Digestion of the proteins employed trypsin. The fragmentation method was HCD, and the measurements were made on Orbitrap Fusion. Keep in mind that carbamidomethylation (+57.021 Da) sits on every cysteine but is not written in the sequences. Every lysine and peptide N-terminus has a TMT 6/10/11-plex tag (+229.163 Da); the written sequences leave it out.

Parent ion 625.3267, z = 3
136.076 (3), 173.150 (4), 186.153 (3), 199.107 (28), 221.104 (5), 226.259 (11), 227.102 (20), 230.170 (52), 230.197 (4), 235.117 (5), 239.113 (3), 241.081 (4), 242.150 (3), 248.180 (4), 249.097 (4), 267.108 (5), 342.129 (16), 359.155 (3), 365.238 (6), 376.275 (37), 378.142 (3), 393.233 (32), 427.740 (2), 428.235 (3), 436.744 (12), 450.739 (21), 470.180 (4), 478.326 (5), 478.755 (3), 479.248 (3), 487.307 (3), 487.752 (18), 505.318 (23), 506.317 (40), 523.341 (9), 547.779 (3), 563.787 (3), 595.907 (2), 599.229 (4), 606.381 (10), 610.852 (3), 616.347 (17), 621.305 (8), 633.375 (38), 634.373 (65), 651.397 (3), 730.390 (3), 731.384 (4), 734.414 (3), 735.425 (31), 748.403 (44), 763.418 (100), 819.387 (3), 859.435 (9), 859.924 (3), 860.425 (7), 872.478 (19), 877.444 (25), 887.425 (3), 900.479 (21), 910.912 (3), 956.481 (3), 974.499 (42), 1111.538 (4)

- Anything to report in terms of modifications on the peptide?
  No modifications to list.

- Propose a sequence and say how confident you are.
  YLQEHPEDQEK - confident, 99%

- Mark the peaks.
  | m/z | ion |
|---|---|
| 763.418 | b4 |
| 634.373 | b3 |
| 230.170 | whole tag |
| 748.403 | y4 |
| 974.499 | y6 |
| 506.317 | b2 |
| 633.375 | y3 |
| 376.275 | y1 |
| 393.233 | b1 |
| 735.425 | a4 |
| 199.107 | internal-PE-CO |
| 877.444 | y5 |
| 505.318 | y2 |
| 900.479 | b5 |
| 450.739 | b5(2+) |
| 227.102 | internal-PE |
| 872.478 | a5 |
| 487.752 | y6(2+) |
| 616.347 | y3-NH3 |
| 342.129 | internal-PED |
| 606.381 | a3 |
| 859.435 | y5-H2O |
| 621.305 | b8(2+) |
| 860.425 | y5-NH3 |
| 365.238 | a1 |
| 478.326 | a2 |
| 235.117 | internal-HP |
| 267.108 | internal-EH |
| 249.097 | internal-EH-H2O |
| 599.229 | internal-PEDQE |
| 239.113 | internal-EH-CO |
| 487.307 | y2-H2O |
| 242.150 | internal-LQ |
| 136.076 | immonium Y |
| 730.390 | y4-H2O |
| 563.787 | b7(2+) |
| 956.481 | y6-H2O |